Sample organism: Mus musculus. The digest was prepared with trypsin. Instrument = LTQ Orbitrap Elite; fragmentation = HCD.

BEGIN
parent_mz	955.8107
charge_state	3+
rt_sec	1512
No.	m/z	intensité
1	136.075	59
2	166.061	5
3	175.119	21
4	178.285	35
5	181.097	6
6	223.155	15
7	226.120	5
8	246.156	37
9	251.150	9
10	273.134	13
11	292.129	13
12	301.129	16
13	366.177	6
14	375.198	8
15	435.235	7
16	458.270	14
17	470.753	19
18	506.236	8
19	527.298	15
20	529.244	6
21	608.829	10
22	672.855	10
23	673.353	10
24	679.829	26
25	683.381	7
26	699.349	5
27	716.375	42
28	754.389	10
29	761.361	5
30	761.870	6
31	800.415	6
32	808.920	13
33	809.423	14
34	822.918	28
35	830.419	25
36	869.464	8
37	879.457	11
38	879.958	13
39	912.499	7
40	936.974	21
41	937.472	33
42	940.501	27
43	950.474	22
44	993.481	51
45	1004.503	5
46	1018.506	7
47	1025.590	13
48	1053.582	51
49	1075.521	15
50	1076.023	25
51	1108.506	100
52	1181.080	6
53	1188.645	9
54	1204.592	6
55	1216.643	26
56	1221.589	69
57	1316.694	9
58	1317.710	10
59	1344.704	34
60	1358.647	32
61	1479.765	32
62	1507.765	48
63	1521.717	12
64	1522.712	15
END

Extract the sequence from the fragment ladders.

A neutral mass of 2864.410 Da follows from the precursor at m/z 955.8107 with charge 3+.

y ladder, read from the C-terminal end, beginning with water plus a proton (19.018):
y1 175.119: +156.101 = R
y2 246.156: +71.037 = A
y3 375.198: +129.042 = E
y4 506.236: +131.038 = M
y6 716.375: +210.139 = a gap that may be L/I + P (this step gives no order)
y7 830.419: +114.044 = N
y8 993.481: +163.062 = Y
y9 1108.506: +115.025 = D
y10 1221.589: +113.083 = L/I
y11 1358.647: +137.058 = H
y12 1521.717: +163.070 = Y
From the end of the y ladder to the whole peptide (MH+): 1343.70 = a gap that this step does not resolve

b ladder, starting at 1.007 for a proton, read from the N-terminus:
b(n) 458.270: +457.263 = a gap that this step does not resolve
b(n) 683.381: +225.111 = a gap that may be P + Q (this step gives no order)
b(n) 869.464: +186.083 = W
b(n) 940.501: +71.037 = A
b(n) 1053.582: +113.081 = L/I
b(n) 1216.643: +163.061 = Y
b(n) 1344.704: +128.061 = Q
b(n) 1507.765: +163.061 = Y

Result: [457.263][225.111]WALYQYHLDYN[210.139]MEAR, incomplete where a mass is shown. I and L are not distinguished.

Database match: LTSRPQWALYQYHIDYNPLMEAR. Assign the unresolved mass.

457.263 = LTSR (calculated 457.265)
225.111 = PQ (calculated 225.111)
210.139 = PL (calculated 210.137)
Calculated mass 2864.407 Da; observed 2864.410 Da.

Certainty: very strong
Ions assigned: 136.075 (imm(Y)), 175.119 (y1), 223.155 (internal HI-CO), 226.120 (internal PQ), 246.156 (y2), 251.150 (internal HI), 273.134 (internal YH-CO), 292.129 (internal YQ), 301.129 (internal YH), 366.177 (internal HID), 375.198 (y3), 435.235 (b7++), 458.270 (b4), 470.753 (b8++), 506.236 (y4), 527.298 (b9++), 529.244 (internal YHID), 608.829 (b10++), 672.855 (b11++), 673.353 (b11++ iso1), 679.829 (y11++), 683.381 (b6), 699.349 (y6-NH3), 716.375 (y6), 754.389 (b12++), 761.361 (y12++), 822.918 (b13++), 830.419 (y7), 869.464 (b7), 879.457 (b14++), 879.958 (b14++ iso1), 912.499 (a8), 936.974 (b15++), 937.472 (b15++ iso1), 940.501 (b8), 993.481 (y8), 1018.506 (b16++), 1025.590 (a9), 1053.582 (b9), 1075.521 (b17++), 1076.023 (b17++ iso1), 1108.506 (y9), 1188.645 (a10), 1216.643 (b10), 1221.589 (y10), 1344.704 (b11), 1358.647 (y11), 1479.765 (a12), 1507.765 (b12), 1521.717 (y12), 1522.712 (y12 iso1)